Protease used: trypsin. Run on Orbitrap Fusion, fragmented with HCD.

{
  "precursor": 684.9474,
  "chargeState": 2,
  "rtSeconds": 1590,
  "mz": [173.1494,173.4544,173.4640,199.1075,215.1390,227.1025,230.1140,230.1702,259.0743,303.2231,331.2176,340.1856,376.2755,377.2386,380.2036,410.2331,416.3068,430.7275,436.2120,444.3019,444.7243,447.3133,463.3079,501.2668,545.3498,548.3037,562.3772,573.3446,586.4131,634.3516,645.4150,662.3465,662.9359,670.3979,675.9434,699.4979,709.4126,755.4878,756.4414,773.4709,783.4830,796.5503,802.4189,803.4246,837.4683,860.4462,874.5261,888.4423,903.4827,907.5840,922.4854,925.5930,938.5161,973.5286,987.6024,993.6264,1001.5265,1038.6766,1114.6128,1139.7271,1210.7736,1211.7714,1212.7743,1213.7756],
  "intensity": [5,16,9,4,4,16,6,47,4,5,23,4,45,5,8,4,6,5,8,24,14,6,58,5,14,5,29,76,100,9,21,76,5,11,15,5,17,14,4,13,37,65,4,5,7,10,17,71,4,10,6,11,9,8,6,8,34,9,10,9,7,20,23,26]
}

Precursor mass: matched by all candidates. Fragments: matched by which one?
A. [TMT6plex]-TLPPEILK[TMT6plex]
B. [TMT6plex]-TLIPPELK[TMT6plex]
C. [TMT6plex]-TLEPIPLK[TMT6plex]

[TMT6plex]-TLEPIPLK[TMT6plex], listed as C.

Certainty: 99%
What each peak is: {"y1": 376.2755, "y3": 586.4131, "y4": 699.4979, "y5": 796.5503, "y6": 925.5930, "y7": 1038.6766, "b1": 331.2176, "b2": 444.3019, "b3": 573.3446, "b4": 670.3979, "b5": 783.4830, "b7": 993.6264, "y6-18": 907.5840, "a1": 303.2231, "a2": 416.3068, "a3": 545.3498, "a5": 755.4878, "parent-18^2": 675.9434, "int(EP-28)": 199.1075, "int(EP)": 227.1025, "int(LEP)": 340.1856, "intact tag": 230.1702}
Probable second peptide in the scan: [TMT6plex]-FGGGNPELLTQM[Oxidation]VSK[TMT6plex], 3+, precursor 684.71. Ions: y2 463.3079, b4 548.3037, y3 562.3772, b5 662.3465, y4 709.4126, y5 837.4683, b7 888.4423, y6 938.5161, b8 1001.5265, b9 1114.6128